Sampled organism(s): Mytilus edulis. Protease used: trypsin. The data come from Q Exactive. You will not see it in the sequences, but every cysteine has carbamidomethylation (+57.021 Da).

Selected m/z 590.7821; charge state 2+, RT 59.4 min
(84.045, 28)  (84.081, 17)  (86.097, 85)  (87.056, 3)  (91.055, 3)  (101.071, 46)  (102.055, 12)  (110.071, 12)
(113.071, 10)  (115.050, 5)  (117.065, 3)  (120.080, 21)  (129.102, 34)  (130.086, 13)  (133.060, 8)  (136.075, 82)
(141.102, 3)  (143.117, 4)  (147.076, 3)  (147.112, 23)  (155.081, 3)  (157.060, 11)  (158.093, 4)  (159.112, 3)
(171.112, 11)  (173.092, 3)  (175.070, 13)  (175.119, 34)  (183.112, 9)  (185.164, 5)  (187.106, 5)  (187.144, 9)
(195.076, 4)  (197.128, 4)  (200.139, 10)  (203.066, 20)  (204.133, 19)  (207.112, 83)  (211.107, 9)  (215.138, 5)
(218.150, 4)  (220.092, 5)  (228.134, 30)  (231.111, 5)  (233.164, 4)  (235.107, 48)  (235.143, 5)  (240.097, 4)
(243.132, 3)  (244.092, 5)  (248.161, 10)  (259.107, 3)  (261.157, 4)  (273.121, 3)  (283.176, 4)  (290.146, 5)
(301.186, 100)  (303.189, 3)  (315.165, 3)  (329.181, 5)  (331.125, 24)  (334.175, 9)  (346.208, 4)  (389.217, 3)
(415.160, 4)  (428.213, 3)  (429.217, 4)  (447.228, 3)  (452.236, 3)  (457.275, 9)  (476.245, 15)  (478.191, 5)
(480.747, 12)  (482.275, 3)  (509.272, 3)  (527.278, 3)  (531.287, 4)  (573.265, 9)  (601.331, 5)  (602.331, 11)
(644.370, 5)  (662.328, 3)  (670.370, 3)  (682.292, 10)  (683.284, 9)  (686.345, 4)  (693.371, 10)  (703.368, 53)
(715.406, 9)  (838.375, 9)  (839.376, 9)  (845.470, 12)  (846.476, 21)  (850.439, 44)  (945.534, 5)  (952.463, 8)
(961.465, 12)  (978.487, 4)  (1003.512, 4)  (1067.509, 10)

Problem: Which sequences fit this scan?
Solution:
1) SDQFINSVDR | 0.99

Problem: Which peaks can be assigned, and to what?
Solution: 175.119 y1, 290.146 y2, 389.217 y3, 476.245 y4, 703.368 y6, 850.439 y7, 978.487 y8, 203.066 b2, 331.125 b3, 478.191 b4, 158.093 y1-NH3, 273.121 y2-NH3, 686.345 y6-NH3, 961.465 y8-NH3, 480.747 y8-H2O 2+, 573.265 b5-H2O, 175.070 a2, 315.165 internal-INS, 84.045 imm Q-NH3, 86.097 imm L/I, 87.056 imm N, 101.071 imm Q, 120.080 imm F